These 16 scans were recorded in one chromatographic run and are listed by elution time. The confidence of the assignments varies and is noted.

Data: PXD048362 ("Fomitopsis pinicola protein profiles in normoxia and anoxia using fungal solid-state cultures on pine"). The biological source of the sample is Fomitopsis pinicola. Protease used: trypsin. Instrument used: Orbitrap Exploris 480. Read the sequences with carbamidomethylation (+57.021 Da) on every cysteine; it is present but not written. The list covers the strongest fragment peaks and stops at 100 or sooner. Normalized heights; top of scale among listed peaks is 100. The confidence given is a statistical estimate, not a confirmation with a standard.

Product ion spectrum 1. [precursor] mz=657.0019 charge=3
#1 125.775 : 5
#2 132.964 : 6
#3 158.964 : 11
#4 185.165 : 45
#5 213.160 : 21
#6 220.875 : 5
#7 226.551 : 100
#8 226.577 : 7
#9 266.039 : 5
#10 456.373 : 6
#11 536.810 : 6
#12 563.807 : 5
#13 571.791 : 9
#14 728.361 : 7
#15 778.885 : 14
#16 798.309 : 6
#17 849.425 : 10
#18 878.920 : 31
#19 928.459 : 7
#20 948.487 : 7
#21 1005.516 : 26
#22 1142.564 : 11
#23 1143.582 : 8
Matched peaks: y8 849.43, y9 948.49, y10 1005.52, y11 1142.56, y11²⁺ 571.79, y15²⁺ 728.36, y16²⁺ 778.89, y18²⁺ 878.92, y19²⁺ 928.46, b2 213.16, a2 185.17
Putative IDs:
1) IVAETGAGQHGVATATVCAR | 90%
Molecular formula: C81H137N27O28S
Precursor mass error: -0.4 ppm
Residues the ladder does not order: A3-E4, G6-Q9, A13-R20

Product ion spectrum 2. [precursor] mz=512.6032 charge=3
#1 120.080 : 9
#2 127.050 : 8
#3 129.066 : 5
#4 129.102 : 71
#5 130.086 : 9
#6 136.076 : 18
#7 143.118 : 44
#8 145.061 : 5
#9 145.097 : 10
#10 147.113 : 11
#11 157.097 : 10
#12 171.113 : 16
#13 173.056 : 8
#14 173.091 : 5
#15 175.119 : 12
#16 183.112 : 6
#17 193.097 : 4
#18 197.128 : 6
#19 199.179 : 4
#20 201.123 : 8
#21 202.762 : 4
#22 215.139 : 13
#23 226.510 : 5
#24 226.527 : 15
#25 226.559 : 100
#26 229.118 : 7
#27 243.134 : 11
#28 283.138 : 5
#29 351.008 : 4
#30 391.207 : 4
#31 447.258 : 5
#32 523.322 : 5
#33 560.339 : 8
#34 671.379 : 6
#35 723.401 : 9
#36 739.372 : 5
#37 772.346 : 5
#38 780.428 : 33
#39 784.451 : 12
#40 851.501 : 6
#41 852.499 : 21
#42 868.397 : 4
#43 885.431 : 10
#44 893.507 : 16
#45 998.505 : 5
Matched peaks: y1 147.11, y5 560.34, y6 723.40, y7 780.43, y8 893.51, y8²⁺ 447.26, b2 173.06, y1-H2O 129.10, y1-NH3 130.09, a2 145.06, Y immonium 136.08
Putative IDs:
1) GDEVEIIGYGDKLK | 90%
Molecular formula: C68H110N16O24
Precursor mass error: -0.1 ppm
From protein: Elongation factor Tu (FOMPIDRAFT_1022100, S8G0Q5)
Residues the ladder does not order: G1-D2, E3-I6, G10-L13

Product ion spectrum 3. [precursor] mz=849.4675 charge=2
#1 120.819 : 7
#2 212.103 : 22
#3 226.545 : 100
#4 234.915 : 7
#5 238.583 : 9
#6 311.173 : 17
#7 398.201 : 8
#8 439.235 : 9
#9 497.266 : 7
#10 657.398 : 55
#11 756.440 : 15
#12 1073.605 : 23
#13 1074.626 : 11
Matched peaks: y7 657.40, y11 1073.61, b4 398.20, b5 497.27, internal PNV 311.17
Putative IDs:
1) VSPNVQAM[Oxidation]VVPGSGLVK | 90%
Molecular formula: C74H128N20O23S
Precursor mass error: +1.3 ppm
From protein: 3-isopropylmalate dehydratase (FOMPIDRAFT_1036341, S8E9Z5)
Residues the ladder does not order: V1-N4, A7-V10, P11-K17

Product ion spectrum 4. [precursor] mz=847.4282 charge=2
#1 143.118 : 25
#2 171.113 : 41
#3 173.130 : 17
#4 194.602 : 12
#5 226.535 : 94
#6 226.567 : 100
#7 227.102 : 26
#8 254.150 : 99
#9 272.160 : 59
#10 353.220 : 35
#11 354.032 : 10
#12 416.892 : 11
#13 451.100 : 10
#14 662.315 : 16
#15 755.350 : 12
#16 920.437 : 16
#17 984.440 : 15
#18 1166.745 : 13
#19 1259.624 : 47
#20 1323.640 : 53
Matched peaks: y6 755.35, y8 984.44, y11 1323.64, y11²⁺ 662.32, b2 171.11, b3 272.16, y11-CH4SO 1259.62, b3-H2O 254.15, b4-H2O 353.22, a2 143.12, internal PE 227.10
Putative IDs:
1) AVTVPELTQQM[Oxidation]FDAK | 90%
Molecular formula: C74H120N18O25S
Precursor mass error: +1.5 ppm
Residues the ladder does not order: A1-V2, P5-L7, T8-Q9, Q10-K15

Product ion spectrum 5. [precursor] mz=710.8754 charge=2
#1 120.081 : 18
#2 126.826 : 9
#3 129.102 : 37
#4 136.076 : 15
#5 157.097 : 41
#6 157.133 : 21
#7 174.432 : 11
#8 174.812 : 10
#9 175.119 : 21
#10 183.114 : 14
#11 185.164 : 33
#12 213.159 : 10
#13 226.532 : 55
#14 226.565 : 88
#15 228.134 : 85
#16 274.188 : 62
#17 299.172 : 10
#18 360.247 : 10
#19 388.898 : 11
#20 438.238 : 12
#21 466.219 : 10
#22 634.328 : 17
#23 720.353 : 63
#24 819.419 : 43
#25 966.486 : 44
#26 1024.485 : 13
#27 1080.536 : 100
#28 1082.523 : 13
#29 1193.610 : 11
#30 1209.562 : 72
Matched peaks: y1 175.12, y2 274.19, y6 720.35, y7 819.42, y8 966.49, y9 1080.54, y10 1193.61, b2 157.10, b3 228.13, b5-NH3 438.24, a2 129.10, internal AIN 299.17, F immonium 120.08
Putative IDs:
1) GVAINFVTTEDVR | 99%
Molecular formula: C62H101N17O21
Precursor mass error: +0.3 ppm
Residues the ladder does not order: G1-V2, T8-D11

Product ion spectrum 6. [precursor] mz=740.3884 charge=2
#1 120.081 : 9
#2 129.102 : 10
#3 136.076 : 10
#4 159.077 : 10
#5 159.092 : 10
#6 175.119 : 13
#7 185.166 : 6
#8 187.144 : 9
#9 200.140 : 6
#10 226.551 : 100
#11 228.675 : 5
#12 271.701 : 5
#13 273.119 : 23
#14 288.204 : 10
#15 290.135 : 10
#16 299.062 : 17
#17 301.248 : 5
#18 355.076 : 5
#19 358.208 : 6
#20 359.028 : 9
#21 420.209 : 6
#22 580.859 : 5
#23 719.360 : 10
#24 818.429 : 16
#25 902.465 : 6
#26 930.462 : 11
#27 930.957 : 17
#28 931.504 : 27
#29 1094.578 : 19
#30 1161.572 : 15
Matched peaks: y4 420.21, y7 719.36, y8 818.43, y9 931.50, y10 1094.58, b2 159.08, b3 273.12, y1-H2O 129.10, Y immonium 136.08
Putative IDs:
1) TGNLYLVDLAGSEK | 99%
Molecular formula: C65H106N16O23
Precursor mass error: +0.4 ppm
Residues the ladder does not order: T1-G2, D8-A10, G11-K14

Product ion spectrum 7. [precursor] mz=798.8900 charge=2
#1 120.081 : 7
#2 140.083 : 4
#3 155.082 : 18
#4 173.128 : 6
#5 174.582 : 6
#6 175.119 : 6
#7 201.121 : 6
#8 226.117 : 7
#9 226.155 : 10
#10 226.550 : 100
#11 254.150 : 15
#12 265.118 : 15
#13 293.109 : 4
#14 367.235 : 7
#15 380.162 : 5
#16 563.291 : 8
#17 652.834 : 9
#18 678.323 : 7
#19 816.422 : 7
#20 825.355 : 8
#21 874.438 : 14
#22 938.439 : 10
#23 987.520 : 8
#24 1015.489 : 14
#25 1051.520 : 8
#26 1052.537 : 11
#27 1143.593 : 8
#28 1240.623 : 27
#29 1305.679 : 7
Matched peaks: y1 175.12, y4 563.29, y5 678.32, y6 825.36, y7 938.44, y8 1051.52, y11²⁺ 652.83, b2 293.11, y7-CH4SO 874.44, y8-CH4SO 987.52, a2 265.12, internal PGV 254.15, internal PGVL 367.24
Putative IDs:
1) EYPGVLIM[Oxidation]DTTWR | 99%
Molecular formula: C72H109N17O22S
Precursor mass error: +0.0 ppm
Residues the ladder does not order: E1-Y2, P3-V5, T10-W12

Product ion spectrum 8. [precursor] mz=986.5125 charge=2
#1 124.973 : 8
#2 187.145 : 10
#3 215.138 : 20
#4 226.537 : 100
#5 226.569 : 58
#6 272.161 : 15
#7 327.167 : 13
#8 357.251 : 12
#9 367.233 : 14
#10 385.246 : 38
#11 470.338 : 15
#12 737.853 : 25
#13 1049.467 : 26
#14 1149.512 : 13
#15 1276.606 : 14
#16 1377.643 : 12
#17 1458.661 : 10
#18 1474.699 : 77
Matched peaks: y10 1049.47, y13 1276.61, y14 1377.64, y15 1474.70, y15²⁺ 737.85, b2 215.14, b4 385.25, b4-H2O 367.23, a2 187.15, a4 357.25, internal TLG 272.16, internal PTGA 327.17
Putative IDs:
1) LTLGLPTGAVLNCADNSGAK | 90%
Molecular formula: C83H142N24O29S
Precursor mass error: +0.5 ppm
Residues the ladder does not order: L1-T2, L3-G4, G8-V10, L11-K20

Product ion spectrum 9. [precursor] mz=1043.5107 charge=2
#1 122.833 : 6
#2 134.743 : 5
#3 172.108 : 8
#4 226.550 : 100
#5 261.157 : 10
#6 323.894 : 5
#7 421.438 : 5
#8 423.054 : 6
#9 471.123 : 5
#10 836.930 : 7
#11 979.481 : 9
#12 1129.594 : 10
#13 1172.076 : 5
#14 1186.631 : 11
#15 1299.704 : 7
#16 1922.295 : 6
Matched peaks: y3 261.16, y13 1129.59, y14 1186.63, y15 1299.70, y18²⁺ 836.93, y21²⁺ 979.48
Putative IDs:
1) GAPGMPEM[Oxidation]LGPTGALMGAGLGGK | 75%
2) GAPGM[Oxidation]PEMLGPTGALMGAGLGGK | 10%
The peaks do not settle the modification site.

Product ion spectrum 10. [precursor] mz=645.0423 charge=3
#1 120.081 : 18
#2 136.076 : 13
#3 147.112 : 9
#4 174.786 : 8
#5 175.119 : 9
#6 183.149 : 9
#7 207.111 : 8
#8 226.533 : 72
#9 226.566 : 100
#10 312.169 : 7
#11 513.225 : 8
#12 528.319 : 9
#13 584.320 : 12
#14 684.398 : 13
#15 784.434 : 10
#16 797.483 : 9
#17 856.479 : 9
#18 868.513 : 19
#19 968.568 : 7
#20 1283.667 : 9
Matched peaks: y1 147.11, y6 584.32, y8 784.43, y10 968.57, b6 684.40, b7 797.48, b8 868.51
Putative IDs:
1) KIDIDVLAPLASLGATAHK | 90%
Molecular formula: C87H149N23O26
Precursor mass error: +0.3 ppm
Residues the ladder does not order: K1-V6, L10-A11, S12-L13, G14-H18

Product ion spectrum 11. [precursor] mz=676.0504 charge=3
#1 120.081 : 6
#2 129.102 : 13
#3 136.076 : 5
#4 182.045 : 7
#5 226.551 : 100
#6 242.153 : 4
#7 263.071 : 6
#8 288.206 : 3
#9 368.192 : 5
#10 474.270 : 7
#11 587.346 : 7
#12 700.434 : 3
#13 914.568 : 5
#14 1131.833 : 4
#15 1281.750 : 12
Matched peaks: y2 288.21, y4 474.27, y5 587.35, y6 700.43, y8 914.57, y12 1281.75, b2 263.07, internal PQAA 368.19
Putative IDs:
1) DM[Oxidation]AGLLKPQAATLLIGEIR | 90%
Molecular formula: C89H156N24O27S
Precursor mass error: +0.1 ppm
From protein: Pyruvate carboxylase (FOMPIDRAFT_1023509, S8FHS0)
Residues the ladder does not order: D1-M2, A3-K7, P8-A11, T12-L13, G16-E17, I18-R19

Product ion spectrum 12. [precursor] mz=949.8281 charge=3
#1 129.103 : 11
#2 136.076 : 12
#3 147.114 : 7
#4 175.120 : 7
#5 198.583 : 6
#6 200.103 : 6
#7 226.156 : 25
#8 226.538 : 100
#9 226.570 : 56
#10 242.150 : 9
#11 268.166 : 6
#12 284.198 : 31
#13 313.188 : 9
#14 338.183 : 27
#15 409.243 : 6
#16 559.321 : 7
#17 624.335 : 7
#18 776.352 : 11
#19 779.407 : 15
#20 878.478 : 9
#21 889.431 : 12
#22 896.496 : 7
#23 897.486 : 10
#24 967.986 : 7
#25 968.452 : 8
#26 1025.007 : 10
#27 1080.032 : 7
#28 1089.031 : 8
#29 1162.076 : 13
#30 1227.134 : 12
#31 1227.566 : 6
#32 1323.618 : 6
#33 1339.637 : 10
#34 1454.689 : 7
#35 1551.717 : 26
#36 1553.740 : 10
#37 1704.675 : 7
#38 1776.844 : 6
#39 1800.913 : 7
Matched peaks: y1 175.12, y2 338.18, y6 779.41, y7 878.48, y11 1339.64, y13 1551.72, y15 1776.84, y20²⁺ 1162.08, b3 284.20, y19-NH3²⁺ 1080.03, Y immonium 136.08
Putative IDs:
1) IGIIQFQLSAPKPDMDNTVVINDYR | 90%
Molecular formula: C127H203N33O39S
Precursor mass error: -0.4 ppm
Residues the ladder does not order: I1-I3, I4-Q5, F6-A10, P11-K12, P13-D14, M15-T18, V20-D23

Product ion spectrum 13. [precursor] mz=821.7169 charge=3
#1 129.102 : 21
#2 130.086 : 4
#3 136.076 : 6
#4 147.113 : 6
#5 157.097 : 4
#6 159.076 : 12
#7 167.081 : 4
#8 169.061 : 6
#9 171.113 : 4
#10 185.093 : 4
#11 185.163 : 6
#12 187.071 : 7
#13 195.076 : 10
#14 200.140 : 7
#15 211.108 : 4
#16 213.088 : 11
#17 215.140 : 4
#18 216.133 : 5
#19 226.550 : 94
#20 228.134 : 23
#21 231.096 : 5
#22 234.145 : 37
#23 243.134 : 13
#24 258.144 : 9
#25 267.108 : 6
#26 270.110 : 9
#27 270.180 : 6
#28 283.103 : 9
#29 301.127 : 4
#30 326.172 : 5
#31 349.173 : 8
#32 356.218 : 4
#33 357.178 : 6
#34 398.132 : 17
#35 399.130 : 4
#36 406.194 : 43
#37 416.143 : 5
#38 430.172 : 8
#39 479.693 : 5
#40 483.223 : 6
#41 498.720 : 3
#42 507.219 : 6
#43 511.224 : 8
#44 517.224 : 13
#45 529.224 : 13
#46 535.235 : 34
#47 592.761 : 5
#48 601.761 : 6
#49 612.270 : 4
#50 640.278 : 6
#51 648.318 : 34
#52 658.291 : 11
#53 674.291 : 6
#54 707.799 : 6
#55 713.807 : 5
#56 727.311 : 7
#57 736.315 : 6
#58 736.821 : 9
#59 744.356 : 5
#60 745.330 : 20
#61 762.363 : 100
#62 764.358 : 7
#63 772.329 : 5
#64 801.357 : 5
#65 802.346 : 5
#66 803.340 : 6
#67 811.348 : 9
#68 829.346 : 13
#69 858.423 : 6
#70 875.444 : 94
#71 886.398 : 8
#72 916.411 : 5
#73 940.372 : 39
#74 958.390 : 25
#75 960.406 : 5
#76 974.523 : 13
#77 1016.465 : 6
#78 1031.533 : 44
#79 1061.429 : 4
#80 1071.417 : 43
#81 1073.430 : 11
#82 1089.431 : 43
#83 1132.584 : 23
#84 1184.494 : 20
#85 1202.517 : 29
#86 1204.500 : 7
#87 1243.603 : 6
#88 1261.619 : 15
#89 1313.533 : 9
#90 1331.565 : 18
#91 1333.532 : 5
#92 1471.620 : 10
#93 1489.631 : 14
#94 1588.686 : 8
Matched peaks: y1 147.11, y2 234.15, y3 349.17, y4 406.19, y5 535.24, y6 648.32, y7 762.36, y8 875.44, y9 974.52, y10 1031.53, y11 1132.58, y12 1261.62, b2 187.07, b4 416.14, b5 529.22, b7 829.35, b8 958.39, b8²⁺ 479.69, b9 1089.43, b10 1202.52, b10²⁺ 601.76, b11 1331.57, b13 1489.63, b14 1588.69, y1-H2O 129.10, y1-NH3 130.09, y2-H2O 216.13, y5-H2O 517.22, y7-H2O 744.36, y8-NH3 858.42, y12-H2O 1243.60, b2-H2O 169.06, b3-H2O 283.10, b4-H2O 398.13, b7-H2O 811.35, b8-H2O 940.37, b9-H2O 1071.42, b10-H2O 1184.49, b10-H2O²⁺ 592.76, b11-H2O 1313.53, b12-H2O²⁺ 707.80, b13-H2O 1471.62, b13-H2O²⁺ 736.32, a2 159.08, a7 801.36, a9 1061.43, internal GV 157.10, internal IN-CO 200.14, internal ET-H2O 213.09, internal IE-CO 215.14, internal IN 228.13, internal ET 231.10, internal IE 243.13, internal TGV 258.14, internal HE 267.11, internal GVI 270.18, internal YH 301.13, internal NLE 357.18, internal YHE 430.17, Y immonium 136.08, b13-H2O²⁺ 13C 736.82
Putative IDs:
1) EGNDLYHEMIETGVINLEGDSK | 99%
Molecular formula: C104H163N27O40S
Precursor mass error: +0.7 ppm
From protein: ATP synthase subunit beta (FOMPIDRAFT_159522, S8FSB8)
Residues the ladder does not order: E1-G2, N3-D4, Y6-H7

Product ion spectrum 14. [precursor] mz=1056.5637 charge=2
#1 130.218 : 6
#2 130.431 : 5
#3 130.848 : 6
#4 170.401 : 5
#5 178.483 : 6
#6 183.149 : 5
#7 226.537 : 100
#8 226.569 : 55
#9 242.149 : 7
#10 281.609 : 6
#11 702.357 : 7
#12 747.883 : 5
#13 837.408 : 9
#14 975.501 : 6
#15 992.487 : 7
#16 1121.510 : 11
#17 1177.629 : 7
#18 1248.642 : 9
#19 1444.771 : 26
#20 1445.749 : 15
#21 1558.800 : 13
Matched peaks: y9 992.49, y13 1444.77, y14 1558.80, b2 242.15
Putative IDs:
1) QILQANPILEAFGNAQTQR | 60%
2) another sequence or form | 40%

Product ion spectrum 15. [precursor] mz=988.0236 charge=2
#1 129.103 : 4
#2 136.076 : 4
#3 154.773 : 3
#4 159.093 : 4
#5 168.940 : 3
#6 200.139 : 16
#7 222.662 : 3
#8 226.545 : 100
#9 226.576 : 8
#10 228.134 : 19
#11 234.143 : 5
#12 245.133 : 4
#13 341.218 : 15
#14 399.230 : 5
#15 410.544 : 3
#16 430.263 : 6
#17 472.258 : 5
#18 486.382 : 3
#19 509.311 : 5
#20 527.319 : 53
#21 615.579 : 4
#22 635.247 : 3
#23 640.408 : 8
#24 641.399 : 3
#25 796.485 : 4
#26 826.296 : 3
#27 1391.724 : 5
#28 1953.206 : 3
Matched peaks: y2 234.14, y4 430.26, y5 527.32, y6 640.41, y8 796.49, b2 228.13, b3 341.22, b4 472.26, y1-H2O 129.10, y5-H2O 509.31, a2 200.14, internal IM 245.13
Putative IDs:
1) NIIMLTCDAFGVLPPVSK | 90%
Molecular formula: C89H147N21O25S2
Precursor mass error: +0.4 ppm
Residues the ladder does not order: N1-I2, L5-F10, G11-V12, P15-V16, S17-K18

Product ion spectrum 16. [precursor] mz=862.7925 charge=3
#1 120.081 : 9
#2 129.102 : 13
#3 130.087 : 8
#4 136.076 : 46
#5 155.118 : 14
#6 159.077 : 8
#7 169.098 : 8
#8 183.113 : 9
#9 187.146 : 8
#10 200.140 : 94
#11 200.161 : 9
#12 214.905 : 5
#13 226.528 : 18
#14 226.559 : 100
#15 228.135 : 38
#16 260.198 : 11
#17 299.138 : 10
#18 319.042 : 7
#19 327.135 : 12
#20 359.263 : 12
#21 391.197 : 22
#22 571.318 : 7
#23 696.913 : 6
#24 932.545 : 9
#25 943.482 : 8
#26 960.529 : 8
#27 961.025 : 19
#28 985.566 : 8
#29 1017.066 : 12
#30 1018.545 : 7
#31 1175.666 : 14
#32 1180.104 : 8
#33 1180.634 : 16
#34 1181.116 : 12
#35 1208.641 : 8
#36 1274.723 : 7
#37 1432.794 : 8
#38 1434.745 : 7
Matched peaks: y2 260.20, y3 359.26, y8 932.55, y10 1175.67, y11 1274.72, y13 1432.79, y18²⁺ 960.53, y19²⁺ 1017.07, y21²⁺ 1180.10, b2 228.14, b3 391.20, y1-H2O 129.10, y1-NH3 130.09, a2 200.14, internal TG 159.08, internal YY-CO 299.14, internal YY 327.14, F immonium 120.08, Y immonium 136.08
Putative IDs:
1) NIYYLTGESLSAVKDSPFLEVLK | 90%
Molecular formula: C120H188N26O37
Precursor mass error: -2.8 ppm
Residues the ladder does not order: N1-I2, T6-L10, S11-A12, K14-D15, S16-E20, L22-K23